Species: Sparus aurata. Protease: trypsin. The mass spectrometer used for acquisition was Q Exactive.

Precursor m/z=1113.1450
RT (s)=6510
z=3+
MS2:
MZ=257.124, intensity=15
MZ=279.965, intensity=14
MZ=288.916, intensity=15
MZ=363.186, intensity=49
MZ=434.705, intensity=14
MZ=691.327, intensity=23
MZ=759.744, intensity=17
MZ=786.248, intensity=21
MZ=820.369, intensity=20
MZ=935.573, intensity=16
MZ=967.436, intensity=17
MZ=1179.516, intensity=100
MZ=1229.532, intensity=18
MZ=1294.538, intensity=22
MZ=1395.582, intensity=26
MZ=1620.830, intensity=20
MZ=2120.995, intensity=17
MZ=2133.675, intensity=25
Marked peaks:
363.186  y3 +SEK
691.327  y6 +NDV
820.369  y7 +E
967.436  y8 +F
1179.516  y10 +PD
1294.538  y11 +D
1395.582  y12 +T
257.124  internal AGQ
Sequence: AAAGQSVNVAVNDEADDWETDPDFENDVSEK (toss-up, 60%)